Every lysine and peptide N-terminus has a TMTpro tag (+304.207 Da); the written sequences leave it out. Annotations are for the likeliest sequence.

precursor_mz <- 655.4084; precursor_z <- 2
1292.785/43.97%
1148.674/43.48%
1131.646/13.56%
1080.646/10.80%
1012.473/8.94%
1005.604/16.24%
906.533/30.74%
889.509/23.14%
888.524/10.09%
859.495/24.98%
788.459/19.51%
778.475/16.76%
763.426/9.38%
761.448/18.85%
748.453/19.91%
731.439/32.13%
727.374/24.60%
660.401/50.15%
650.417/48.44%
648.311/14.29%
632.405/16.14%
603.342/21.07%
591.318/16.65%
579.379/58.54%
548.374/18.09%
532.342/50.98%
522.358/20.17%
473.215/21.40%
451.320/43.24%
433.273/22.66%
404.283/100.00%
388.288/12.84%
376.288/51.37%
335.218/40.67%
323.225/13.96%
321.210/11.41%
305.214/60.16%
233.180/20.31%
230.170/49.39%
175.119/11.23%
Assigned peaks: 451.320 [y1], 522.358 [y2], 579.379 [y3], 650.417 [y4], 778.475 [y5], 906.533 [y6], 404.283 [b1], 532.342 [b2], 660.401 [b3], 731.439 [b4], 788.459 [b5], 859.495 [b6], 761.448 [y5-NH3], 889.509 [y6-NH3], 376.288 [a1], 632.405 [a3], 305.214 [cleaved tag]
Best hit: VQQAGAK (prob. 0.99)
Modifications: only the fixed ones
Precursor mass error: +0.9 ppm
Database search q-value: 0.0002
Protein's organism: Mus musculus
Residues whose order the peaks leave open: none

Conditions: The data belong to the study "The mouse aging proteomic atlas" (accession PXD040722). The material is from Mus musculus. Sample conditions: strain: C57BL/6J; genotype: wild type; mixed in run: ages 6, 15, 24 and 30 months. Protease used: trypsin. Which instrument? Orbitrap Fusion Lumos.